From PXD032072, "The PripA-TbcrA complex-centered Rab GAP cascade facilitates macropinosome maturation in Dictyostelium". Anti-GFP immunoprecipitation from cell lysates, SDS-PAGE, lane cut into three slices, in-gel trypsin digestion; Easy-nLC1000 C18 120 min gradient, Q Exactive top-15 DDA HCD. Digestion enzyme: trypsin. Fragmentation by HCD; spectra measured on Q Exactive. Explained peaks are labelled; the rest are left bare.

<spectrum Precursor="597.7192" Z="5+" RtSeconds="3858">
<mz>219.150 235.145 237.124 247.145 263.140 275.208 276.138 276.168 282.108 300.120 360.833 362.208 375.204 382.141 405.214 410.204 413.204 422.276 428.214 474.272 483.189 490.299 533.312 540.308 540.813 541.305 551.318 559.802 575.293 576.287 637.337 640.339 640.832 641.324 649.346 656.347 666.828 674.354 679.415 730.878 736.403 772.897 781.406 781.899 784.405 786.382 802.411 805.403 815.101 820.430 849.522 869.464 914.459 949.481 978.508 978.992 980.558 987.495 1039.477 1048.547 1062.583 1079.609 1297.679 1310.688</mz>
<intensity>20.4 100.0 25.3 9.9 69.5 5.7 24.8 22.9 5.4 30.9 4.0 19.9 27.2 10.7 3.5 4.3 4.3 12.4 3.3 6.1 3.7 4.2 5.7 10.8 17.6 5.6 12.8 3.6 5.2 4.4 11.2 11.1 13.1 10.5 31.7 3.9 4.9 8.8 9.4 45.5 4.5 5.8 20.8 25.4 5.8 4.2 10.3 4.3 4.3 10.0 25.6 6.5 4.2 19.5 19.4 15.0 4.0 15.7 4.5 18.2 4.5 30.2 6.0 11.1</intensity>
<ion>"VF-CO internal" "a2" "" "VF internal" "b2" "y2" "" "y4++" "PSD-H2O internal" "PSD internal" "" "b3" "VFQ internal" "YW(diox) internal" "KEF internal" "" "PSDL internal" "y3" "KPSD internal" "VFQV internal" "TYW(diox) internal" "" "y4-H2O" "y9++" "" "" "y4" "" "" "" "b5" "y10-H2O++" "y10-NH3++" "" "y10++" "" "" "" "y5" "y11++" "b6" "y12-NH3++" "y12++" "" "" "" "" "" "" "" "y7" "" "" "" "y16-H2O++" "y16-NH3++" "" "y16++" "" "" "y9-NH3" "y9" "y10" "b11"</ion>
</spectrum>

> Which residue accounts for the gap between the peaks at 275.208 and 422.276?
The step is 147.068; phenylalanine (F) has residue mass 147.068 and matches it.

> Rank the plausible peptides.
VYVFQVFKPSDLTYW(diox)TEGLKEFKK
Reliability: 90%